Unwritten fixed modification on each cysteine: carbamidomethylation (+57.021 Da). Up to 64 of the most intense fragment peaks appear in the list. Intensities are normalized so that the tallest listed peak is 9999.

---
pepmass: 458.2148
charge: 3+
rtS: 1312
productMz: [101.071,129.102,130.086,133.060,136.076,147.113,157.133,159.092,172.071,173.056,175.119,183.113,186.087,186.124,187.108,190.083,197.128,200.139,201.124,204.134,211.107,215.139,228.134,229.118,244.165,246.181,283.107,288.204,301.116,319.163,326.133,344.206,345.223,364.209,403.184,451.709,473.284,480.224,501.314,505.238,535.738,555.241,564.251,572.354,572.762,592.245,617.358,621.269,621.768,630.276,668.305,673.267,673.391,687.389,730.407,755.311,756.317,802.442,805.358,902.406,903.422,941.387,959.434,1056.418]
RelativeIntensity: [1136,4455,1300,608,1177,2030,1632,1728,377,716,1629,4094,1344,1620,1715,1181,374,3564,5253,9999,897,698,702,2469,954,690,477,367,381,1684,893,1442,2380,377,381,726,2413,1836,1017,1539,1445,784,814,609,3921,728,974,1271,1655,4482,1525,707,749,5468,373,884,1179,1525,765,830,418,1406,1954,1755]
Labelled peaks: 147.113 (y1 +K) | 204.134 (y2 +G) | 319.163 (y3 +D) | 505.238 (y4 +W) | 668.305 (y5 +Y) | 805.358 (y6 +H) | 403.184 (y6 2+) | 902.406 (y7 +P) | 451.709 (y7 2+) | 959.434 (y8 +G) | 480.224 (y8 2+) | 572.762 (y10 2+ +GQ) | 630.276 (y11 2+ +D) | 229.118 (b2 +LD) | 129.102 (y1-H2O) | 130.086 (y1-NH3) | 186.124 (y2-H2O) | 187.108 (y2-NH3) | 535.738 (y9-NH3 2+) | 564.251 (y10-NH3 2+) | 621.269 (y11-H2O 2+) | 621.768 (y11-NH3 2+) | 211.107 (b2-H2O) | 201.124 (a2) | 173.056 (int(DG)) | 186.087 (int(GQ)) | 301.116 (int(DGQ)) | 101.071 (imm(Q)) | 136.076 (imm(Y)) | 159.092 (imm(W))
Proposed sequence: LDGQGPHYWDGK - 99%
Mods: none | Monoisotopic mass: 1371.6208 Da | Precursor mass error: +1.3 ppm | Precursor neutral mass: 1371.623 Da

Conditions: The sample comes from Psylliodes chrysocephalus. Sample details: material: whole body, adult females (pool of 4). Digestion: trypsin. Instrument = Q Exactive; fragmentation = HCD.